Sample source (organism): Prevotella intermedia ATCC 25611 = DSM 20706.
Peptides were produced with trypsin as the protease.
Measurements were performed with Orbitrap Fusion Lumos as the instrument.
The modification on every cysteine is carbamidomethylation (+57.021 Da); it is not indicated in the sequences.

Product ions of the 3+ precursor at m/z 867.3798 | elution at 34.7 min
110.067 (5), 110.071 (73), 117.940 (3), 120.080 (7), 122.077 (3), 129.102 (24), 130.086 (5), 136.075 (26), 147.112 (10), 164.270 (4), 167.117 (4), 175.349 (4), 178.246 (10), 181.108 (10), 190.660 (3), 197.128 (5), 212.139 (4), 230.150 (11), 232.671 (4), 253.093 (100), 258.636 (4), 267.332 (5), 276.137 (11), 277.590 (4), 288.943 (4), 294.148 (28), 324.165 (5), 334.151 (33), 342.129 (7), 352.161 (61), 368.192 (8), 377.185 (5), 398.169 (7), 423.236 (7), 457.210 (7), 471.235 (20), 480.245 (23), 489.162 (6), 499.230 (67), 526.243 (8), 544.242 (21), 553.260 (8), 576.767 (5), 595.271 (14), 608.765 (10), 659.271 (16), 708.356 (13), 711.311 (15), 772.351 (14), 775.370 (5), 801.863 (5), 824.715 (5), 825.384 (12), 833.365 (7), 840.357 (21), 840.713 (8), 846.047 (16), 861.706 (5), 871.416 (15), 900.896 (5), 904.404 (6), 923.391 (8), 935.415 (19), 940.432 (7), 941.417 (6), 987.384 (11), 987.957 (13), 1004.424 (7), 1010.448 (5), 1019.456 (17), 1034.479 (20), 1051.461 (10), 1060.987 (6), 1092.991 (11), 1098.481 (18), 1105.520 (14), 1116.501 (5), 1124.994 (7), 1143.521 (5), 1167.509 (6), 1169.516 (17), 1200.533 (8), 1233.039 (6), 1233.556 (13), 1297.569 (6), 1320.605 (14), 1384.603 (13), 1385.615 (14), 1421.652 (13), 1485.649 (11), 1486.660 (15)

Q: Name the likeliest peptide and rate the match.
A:
* HDVFPDEM[Oxidation]KTSQAYYIDSYM[Oxidation]K (0.99)

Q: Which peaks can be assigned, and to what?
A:
ion	m/z
y1	147.112
y2	294.148
y3	457.210
y4	544.242
y5	659.271
y6	772.351
y7	935.415
y8	1098.481
y9	1169.516
y10	1297.569
y11	1384.603
y12	1485.649
y17(2+)	1051.461
y18(2+)	1124.994
b2	253.093
b3	352.161
b4	499.230
b6	711.311
b7	840.357
b8	987.384
b10(2+)	608.765
b14(2+)	833.365
y1-18	129.102
y1-17	130.086
y2-64	230.150
y2-18	276.137
y4-64	480.245
y5-64	595.271
y6-64	708.356
y7-64	871.416
y8-64	1034.479
y9-64	1105.520
y11-64	1320.605
y12-64	1421.652
y17-64(2+)	1019.456
y18-64(2+)	1092.991
b3-18	334.151
b8-64	923.391
a3	324.165
a4	471.235
parent-64(3+)	846.047
parent-17(3+)	861.706
int. PDE	342.129
int. M[Oxidation]KT	377.185
int. AYY	398.169
int. PDEM[Oxidation]	489.162
Imm-H	110.071
Imm-F	120.080
Imm-Y	136.075
y11 isotope	1385.615
y12 isotope	1486.660

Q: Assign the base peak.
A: The ion b2 gives the peak at m/z 253.093; it corresponds to the first 2 residues (HD), charge 1+.